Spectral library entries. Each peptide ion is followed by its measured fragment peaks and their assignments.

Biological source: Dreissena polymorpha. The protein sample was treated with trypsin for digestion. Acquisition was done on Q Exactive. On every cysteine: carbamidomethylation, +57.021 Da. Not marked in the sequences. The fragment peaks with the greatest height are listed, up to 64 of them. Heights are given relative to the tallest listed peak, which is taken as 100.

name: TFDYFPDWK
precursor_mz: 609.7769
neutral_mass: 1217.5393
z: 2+
mass_to_charge: [86.097, 101.071, 102.055, 110.072, 120.081, 129.102, 130.066, 130.086, 136.076, 147.113, 158.095, 159.092, 175.119, 176.107, 177.101, 185.091, 203.118, 213.086, 215.102, 215.139, 219.149, 221.128, 233.164, 235.109, 243.133, 247.143, 249.123, 251.102, 263.102, 279.097, 288.169, 298.151, 311.137, 314.170, 316.165, 318.181, 320.203, 333.192, 355.069, 360.154, 364.149, 371.168, 399.167, 426.164, 448.222, 502.345, 518.242, 527.261, 545.270, 545.362, 639.404, 640.399, 692.339, 693.333, 768.441, 803.464, 855.408, 856.400, 869.490, 870.488, 951.999, 970.427, 1016.052, 1094.601]
intensity: [28, 11, 4, 11, 82, 11, 2, 4, 22, 6, 2, 9, 8, 6, 7, 2, 2, 12, 2, 4, 19, 100, 10, 2, 2, 6, 11, 6, 4, 8, 4, 2, 2, 2, 4, 2, 2, 37, 5, 3, 11, 4, 6, 2, 4, 3, 1, 2, 37, 1, 3, 1, 7, 3, 2, 2, 4, 2, 1, 2, 1, 10, 1, 2]
ion: [null, null, null, null, "F immonium", "y1-H2O", null, "y1-NH3", "Y immonium", "y1", null, "W immonium", null, null, null, "int. PD-CO", null, "int. PD", null, null, null, "a2", null, "int. FD-CO", null, null, "b2", "int. DY-CO", "int. FD", "int. DY", null, null, "int. YF", null, "y2-NH3", null, null, "y2", null, "int. FPD", "b3", null, "int. PDW", "int. FDY", "y3", null, null, "y4-H2O", "y4", null, null, null, "y5", null, null, null, "y6", null, null, null, null, "y7", null, null]
Probability correct: 99%

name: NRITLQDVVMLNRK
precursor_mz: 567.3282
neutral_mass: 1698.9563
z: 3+
mass_to_charge: [120.081, 127.087, 129.102, 130.086, 133.043, 136.076, 147.112, 171.076, 173.128, 175.119, 191.118, 199.180, 200.139, 201.123, 202.082, 207.112, 218.149, 228.134, 233.165, 244.094, 254.123, 260.197, 261.159, 261.200, 283.140, 288.134, 288.203, 289.136, 306.142, 307.148, 316.153, 393.239, 402.245, 409.270, 417.256, 421.232, 428.286, 485.284, 530.343, 533.286, 544.320, 549.333, 570.372, 573.375, 598.366, 631.323, 632.357, 659.350, 661.382, 702.389, 729.461, 746.355, 760.450, 795.449, 830.512, 841.451, 875.393, 888.484, 908.534, 915.516, 940.521, 974.548, 987.527, 1022.461]
intensity: [92, 9, 44, 19, 13, 32, 32, 32, 9, 28, 20, 15, 14, 8, 21, 9, 8, 10, 40, 11, 8, 16, 9, 18, 10, 25, 21, 35, 15, 23, 10, 11, 8, 12, 13, 14, 9, 18, 27, 17, 37, 16, 8, 11, 22, 80, 17, 10, 58, 11, 18, 10, 51, 14, 16, 100, 29, 13, 10, 9, 19, 11, 15, 14]
ion: [null, null, "y1-H2O", "y1-NH3", null, null, "y1", null, null, null, null, null, null, null, null, null, null, null, null, null, "b2-NH3", null, null, null, null, null, null, null, null, null, null, null, null, null, "y3", "b7^2", null, "b4", "y4", null, null, null, "a5", null, "b5", null, null, null, "y5", null, null, null, "y6", null, null, "b7", null, null, null, null, "b8", "y8", null, null]
Probability correct: 99%